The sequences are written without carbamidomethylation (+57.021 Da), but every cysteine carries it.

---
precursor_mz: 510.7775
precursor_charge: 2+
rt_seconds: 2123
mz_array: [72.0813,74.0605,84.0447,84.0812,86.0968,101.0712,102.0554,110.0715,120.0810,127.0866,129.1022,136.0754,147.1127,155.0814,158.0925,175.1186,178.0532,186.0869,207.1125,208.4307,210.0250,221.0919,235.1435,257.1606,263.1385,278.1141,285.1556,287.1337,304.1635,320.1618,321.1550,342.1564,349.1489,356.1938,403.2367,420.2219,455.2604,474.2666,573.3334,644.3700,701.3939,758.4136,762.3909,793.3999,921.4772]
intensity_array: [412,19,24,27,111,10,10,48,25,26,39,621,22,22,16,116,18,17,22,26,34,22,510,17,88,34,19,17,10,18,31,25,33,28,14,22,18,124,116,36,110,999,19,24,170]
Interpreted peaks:
175.12  y1
304.16  y2
474.27  y4
573.33  y5
644.37  y6
701.39  y7
758.41  y8
921.48  y9
263.14  b2
320.16  b3
158.09  y1-NH3
287.13  y2-NH3
235.14  a2
186.09  internal GGA
221.09  internal YG
278.11  internal YGG
285.16  internal GGAV
349.15  internal YGGA
72.08  imm. V
84.04  imm. E-H2O
102.06  imm. E
136.08  imm. Y
Best hit: VYGGAVAVER (99%)
Modified residues: none; Chemical formula: C45H73N13O14; Calculated monoisotopic mass: 1019.5400 Da; Intensity explained: 84%; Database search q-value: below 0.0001; Protein match: Lactose phosphotransferase system repressor (RAM_22925, A0A9R0U9U9); Residues: 52-61; Measured neutral mass: 1019.540 Da

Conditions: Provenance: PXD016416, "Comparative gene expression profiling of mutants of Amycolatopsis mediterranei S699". Material from Amycolatopsis mediterranei S699 was analysed. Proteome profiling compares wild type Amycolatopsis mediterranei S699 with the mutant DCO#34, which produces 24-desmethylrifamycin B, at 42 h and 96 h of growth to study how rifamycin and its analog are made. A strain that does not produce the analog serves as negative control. Digestion enzyme: trypsin. The mass spectrometer was Q Exactive.